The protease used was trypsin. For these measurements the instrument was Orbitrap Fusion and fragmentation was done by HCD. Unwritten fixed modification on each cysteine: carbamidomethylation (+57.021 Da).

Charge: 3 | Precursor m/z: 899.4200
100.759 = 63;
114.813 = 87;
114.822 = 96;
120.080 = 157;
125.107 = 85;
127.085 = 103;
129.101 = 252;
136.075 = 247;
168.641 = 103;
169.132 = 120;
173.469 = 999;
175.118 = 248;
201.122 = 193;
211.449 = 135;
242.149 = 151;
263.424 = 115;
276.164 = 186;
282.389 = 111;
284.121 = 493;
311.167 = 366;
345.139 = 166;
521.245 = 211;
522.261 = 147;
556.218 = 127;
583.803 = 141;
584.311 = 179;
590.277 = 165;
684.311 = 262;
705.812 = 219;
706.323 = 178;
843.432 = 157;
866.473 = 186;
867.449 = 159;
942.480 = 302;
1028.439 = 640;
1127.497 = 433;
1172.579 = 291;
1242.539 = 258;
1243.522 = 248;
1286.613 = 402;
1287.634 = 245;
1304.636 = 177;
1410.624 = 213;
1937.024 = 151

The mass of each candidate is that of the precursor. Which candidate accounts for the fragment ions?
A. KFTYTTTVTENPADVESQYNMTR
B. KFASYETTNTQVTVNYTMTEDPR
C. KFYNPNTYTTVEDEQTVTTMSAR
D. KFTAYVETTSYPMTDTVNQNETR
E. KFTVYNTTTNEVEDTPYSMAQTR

Pick A, KFTYTTTVTENPADVESQYNMTR.

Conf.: very high, 99%
Matched peaks: imm. F at 120.080 | imm. Y at 136.075 | y1 at 175.118 | int. TV at 201.122 | y2 at 276.164 | int. PAD at 284.121 | int. TEN at 345.139 | y4 at 521.245 | b4-H2O at 522.261 | y5 at 684.311 | y12++ at 705.812 | b7 at 843.432 | b8 at 942.480 | y8 at 1028.439 | y9 at 1127.497 | b10 at 1172.579 | y10 at 1242.539 | b11 at 1286.613 | y12 at 1410.624